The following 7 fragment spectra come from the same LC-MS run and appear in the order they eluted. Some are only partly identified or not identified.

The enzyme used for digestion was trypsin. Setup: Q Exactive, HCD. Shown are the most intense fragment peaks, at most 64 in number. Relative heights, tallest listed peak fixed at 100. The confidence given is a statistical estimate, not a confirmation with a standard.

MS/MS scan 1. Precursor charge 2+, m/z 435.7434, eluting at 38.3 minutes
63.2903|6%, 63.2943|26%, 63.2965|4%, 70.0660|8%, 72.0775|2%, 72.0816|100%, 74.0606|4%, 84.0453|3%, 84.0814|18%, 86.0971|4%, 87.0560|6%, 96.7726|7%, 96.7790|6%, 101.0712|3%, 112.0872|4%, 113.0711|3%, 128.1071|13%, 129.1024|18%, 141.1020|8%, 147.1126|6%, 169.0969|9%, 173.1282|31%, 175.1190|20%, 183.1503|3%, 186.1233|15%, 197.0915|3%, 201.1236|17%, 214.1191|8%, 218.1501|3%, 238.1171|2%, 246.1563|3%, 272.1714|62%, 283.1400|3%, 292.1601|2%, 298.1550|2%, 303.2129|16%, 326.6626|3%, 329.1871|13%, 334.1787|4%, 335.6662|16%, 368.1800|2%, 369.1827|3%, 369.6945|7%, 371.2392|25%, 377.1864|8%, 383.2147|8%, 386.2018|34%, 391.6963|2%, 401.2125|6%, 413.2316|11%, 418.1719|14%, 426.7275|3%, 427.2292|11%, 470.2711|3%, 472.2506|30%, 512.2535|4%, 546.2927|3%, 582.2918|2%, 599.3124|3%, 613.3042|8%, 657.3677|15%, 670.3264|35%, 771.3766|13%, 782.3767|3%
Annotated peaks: y1 +R (175.1190); y2 +P (272.1714); y3 +E (401.2125); y4 +A (472.2506); y5 +K[Carbamidomethyl] (657.3677); y5^2+ (329.1871); b2 +VN (214.1191); b4 +K[Carbamidomethyl]A (470.2711); b5 +E (599.3124); b2-NH3 (197.0915); b5-NH3 (582.2918); a2 (186.1233); a3 (371.2392); precursor-NH3^2+ (427.2292); int. K[Carbamidomethyl]AE (386.2018); imm(P) (70.0660); imm(V) (72.0816); imm(E-H2O) (84.0453); imm(N) (87.0560); imm(R-NH3) (112.0872)
Possible peptides: {"VNK[Carbamidomethyl]AEPR": 0.90}
Modifications: carbamidomethylation on K3 | Calculated monoisotopic mass: 869.4719 Da | Bonds covered: 5 of 6 | Measured neutral mass: 869.472 Da

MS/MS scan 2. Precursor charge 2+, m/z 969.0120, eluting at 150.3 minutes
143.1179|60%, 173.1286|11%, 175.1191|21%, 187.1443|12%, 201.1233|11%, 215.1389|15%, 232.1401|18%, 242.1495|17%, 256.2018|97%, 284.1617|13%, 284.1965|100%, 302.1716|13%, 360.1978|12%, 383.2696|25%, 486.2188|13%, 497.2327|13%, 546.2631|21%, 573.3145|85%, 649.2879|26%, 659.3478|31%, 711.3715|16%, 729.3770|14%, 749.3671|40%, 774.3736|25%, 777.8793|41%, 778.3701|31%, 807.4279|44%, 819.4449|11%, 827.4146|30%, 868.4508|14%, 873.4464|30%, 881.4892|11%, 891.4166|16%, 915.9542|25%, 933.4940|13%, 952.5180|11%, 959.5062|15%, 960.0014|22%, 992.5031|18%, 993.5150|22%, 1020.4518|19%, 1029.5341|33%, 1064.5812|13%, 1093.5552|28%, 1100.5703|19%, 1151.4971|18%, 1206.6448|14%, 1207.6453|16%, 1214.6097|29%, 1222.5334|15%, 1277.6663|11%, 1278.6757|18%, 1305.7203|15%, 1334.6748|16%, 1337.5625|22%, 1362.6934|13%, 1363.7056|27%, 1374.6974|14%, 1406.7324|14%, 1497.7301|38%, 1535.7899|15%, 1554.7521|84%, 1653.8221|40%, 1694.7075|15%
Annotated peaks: y1 +R (175.1191); y3 +GQ (360.1978); y5 +GE (546.2631); y6 +L (659.3478); y7 +D (774.3736); y8 +V (873.4464); y10 +GV (1029.5341); y11 +A (1100.5703); y12 +N (1214.6097); y15 +PGE (1497.7301); y15^2+ (749.3671); y16 +G (1554.7521); y16^2+ (777.8793); y17 +V (1653.8221); y17^2+ (827.4146); b2 +[Carbamidomethyl]-IL (284.1965); b3 +V (383.2696); b11 (1064.5812); b13 +VD (1278.6757); a1 (143.1179); a2 (256.2018); precursor-H2O^2+ (960.0014)
Possible peptides: {"[Carbamidomethyl]-ILVGPGENAGVVDLGEGQR": 0.65}
Measured neutral mass: 1936.009 Da

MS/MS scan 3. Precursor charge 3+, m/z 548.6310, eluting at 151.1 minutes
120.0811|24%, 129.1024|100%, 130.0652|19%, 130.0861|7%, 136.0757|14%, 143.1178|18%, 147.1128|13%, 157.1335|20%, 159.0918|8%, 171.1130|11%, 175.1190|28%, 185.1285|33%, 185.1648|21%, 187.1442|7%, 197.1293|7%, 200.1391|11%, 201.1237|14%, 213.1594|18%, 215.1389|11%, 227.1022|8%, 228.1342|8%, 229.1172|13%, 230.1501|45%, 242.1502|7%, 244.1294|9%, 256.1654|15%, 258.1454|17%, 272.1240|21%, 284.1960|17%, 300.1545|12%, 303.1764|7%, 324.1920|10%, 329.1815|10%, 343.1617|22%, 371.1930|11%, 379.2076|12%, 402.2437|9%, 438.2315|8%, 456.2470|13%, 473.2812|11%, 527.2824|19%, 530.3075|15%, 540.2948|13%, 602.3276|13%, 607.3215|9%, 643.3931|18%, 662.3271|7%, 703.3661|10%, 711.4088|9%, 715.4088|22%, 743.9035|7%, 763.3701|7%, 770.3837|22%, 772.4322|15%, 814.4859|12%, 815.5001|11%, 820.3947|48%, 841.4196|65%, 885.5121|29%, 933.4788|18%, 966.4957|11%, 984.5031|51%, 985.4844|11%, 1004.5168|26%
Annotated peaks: y1 +K (147.1128); y4 +GAY (438.2315); y6 +SH (662.3271); y7 +T (763.3701); y8 +G (820.3947); y9 +I (933.4788); y10 +A (1004.5168); b2 +[Carbamidomethyl]-VD (272.1240); b3 +A (343.1617); b4 +L (456.2470); b5 +A (527.2824); b7 +IA (711.4088); y1-NH3 (130.0861); a1 (129.1024); a2 (244.1294); int. AIG (242.1502); int. ALA (256.1654); int. DAL (300.1545); int. DALA (371.1930); imm(Y) (136.0757)
Possible peptides: {"[Carbamidomethyl]-VDALAIAIGTSHGAYK": 0.70}
Measured neutral mass: 1642.871 Da

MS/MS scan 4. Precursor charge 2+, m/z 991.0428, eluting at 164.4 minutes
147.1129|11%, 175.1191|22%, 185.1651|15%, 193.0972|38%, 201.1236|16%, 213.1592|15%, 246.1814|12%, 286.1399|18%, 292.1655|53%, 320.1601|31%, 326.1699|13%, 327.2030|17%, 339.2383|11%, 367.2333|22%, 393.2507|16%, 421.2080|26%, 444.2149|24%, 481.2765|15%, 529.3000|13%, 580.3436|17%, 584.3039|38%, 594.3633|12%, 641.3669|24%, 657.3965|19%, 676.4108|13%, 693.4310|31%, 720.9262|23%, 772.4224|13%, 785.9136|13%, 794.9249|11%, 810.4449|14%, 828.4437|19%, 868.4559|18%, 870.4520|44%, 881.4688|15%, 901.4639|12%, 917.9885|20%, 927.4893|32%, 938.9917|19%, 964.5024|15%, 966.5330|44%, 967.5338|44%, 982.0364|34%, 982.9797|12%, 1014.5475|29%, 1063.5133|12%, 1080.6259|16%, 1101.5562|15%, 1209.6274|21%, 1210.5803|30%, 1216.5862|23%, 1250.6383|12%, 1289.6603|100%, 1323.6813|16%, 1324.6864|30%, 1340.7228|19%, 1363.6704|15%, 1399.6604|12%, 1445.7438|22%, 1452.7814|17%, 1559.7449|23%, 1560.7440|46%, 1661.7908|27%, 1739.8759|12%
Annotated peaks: y1 +K (147.1129); y2 +V (246.1814); y3 +F (393.2507); y5 +FT (641.3669); y8 +PLD (966.5330); b7 (772.4224); b8 +E (901.4639); b9 +L (1014.5475); y8 13C (967.5338)
Possible peptides: {"LKTDGKEELPLDFTFVK with an M+1 precursor": 0.85}
Modifications: none | Calculated monoisotopic mass: 1979.0615 Da | Bonds covered: 7 of 16 | Measured neutral mass: 1980.071 Da (M+1 peak)

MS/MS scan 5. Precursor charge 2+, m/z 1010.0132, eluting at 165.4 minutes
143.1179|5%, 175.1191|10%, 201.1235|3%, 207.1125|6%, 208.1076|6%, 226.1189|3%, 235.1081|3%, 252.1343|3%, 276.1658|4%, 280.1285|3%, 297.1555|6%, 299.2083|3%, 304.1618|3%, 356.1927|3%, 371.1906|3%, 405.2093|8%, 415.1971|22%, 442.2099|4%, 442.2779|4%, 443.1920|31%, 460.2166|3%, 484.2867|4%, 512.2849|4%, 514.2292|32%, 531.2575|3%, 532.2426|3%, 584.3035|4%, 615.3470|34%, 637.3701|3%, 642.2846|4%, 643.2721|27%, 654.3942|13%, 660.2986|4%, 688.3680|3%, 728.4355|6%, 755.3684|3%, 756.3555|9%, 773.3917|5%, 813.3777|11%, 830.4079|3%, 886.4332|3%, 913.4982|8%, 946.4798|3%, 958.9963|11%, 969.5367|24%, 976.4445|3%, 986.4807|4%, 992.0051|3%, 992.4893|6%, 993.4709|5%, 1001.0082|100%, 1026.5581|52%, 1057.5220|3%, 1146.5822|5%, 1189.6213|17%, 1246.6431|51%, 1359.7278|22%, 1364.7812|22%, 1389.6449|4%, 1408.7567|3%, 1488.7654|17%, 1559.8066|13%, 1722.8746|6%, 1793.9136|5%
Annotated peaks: y1 +R (175.1191); y2 +E (304.1618); y3 +T (405.2093); y5 +PI (615.3470); y6 +L (728.4355); y9 +PGS (969.5367); y14 (1488.7654); y15 +A (1559.8066); y16 +Y (1722.8746); y17 +A (1793.9136); b2 +QP (226.1189); b3 +A (297.1555); b4 +Y (460.2166); b5 +A (531.2575); b2-H2O (208.1076); b3-NH3 (280.1285); b4-H2O (442.2099); b4-NH3 (443.1920); b5-NH3 (514.2292); precursor-H2O^2+ (1001.0082); int. SL (201.1235); int. AY-CO (207.1125); int. AY (235.1081)
Possible peptides: {"QPAYAS[Formyl]LGYAPGSLPITER": 0.85}
Modifications: formylation on S6 | Calculated monoisotopic mass: 2018.0109 Da | Bonds covered: 10 of 18 | Measured neutral mass: 2018.012 Da

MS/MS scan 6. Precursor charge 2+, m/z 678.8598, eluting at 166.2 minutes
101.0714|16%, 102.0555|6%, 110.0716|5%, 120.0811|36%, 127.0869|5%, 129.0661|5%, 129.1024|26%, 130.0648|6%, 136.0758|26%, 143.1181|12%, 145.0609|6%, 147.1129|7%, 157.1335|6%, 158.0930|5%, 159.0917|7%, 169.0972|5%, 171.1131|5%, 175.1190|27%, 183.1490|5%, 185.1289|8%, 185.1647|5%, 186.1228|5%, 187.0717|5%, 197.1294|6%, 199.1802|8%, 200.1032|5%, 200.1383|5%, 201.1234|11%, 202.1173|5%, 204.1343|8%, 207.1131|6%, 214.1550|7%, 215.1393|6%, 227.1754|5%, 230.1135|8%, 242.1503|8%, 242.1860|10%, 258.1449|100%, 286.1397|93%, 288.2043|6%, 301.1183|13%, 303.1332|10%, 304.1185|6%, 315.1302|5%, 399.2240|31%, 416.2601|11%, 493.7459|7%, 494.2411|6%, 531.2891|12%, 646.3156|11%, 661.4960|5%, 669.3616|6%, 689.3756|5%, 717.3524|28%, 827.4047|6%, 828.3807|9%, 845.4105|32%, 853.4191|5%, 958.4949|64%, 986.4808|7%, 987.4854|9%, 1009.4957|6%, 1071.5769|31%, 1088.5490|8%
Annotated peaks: y1 +R (175.1190); y2 +L (288.2043); y3 +Q (416.2601); y4 +D (531.2891); y5 +D (646.3156); y6 +A (717.3524); y7 +Q (845.4105); y8 +L (958.4949); y9 +I (1071.5769); b2 +[Carbamidomethyl]-DL (286.1397); b3 +I (399.2240); y1-NH3 (158.0930); y7-H2O (827.4047); y7-NH3 (828.3807); a1 (145.0609); a2 (258.1449); int. AD (187.0717); int. LI-CO (199.1802); int. QA (200.1032); int. LQ-CO (214.1550); int. LI (227.1754); int. LQ (242.1503); int. QAD (315.1302); imm(Q) (101.0714)
Possible peptides: {"[Carbamidomethyl]-DLILQADDQLR": 0.60, "D[Carbamidomethyl]LILQADDQLR": 0.10}
The peaks do not settle the modification site.
Measured neutral mass: 1355.705 Da

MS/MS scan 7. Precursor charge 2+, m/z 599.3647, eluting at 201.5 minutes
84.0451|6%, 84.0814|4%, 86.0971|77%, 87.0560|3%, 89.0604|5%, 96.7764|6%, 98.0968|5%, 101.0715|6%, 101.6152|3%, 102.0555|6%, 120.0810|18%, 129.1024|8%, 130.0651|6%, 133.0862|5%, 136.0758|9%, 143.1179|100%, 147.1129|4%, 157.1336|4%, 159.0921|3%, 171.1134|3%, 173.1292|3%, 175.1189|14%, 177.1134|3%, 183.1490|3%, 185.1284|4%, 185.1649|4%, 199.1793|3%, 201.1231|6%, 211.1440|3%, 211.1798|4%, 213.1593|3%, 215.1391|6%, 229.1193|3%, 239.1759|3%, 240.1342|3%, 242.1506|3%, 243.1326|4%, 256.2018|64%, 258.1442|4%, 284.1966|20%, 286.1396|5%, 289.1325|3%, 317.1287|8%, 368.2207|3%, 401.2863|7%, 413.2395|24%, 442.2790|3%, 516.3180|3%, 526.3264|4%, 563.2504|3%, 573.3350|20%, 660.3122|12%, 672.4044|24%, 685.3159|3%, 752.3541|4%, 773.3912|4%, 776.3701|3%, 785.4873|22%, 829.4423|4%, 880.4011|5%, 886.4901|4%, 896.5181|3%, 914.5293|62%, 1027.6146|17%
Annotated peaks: y1 +R (175.1189); y3 +IL (401.2863); y4 +D (516.3180); y5 +G (573.3350); y6 +V (672.4044); y7 +I (785.4873); y8 +E (914.5293); y9 +L (1027.6146); b1 +[Carbamidomethyl]-I (171.1134); b2 +L (284.1966); b3 +E (413.2395); b4 +I (526.3264); y8-H2O (896.5181); a1 (143.1179); a2 (256.2018); int. IV-CO (185.1649); int. DI-CO (201.1231); int. IV (213.1593); int. LE-CO (215.1391); int. DI (229.1193); int. LE (243.1326); int. GDI (286.1396); imm(E-H2O) (84.0451); imm(L/I) (86.0971); imm(E) (102.0555)
Possible peptides: {"[Carbamidomethyl]-ILEIVGDILR": 0.85}
Modifications: carbamidomethylation on the N-terminus | Calculated monoisotopic mass: 1196.7129 Da | Bonds covered: 8 of 9 | Measured neutral mass: 1196.715 Da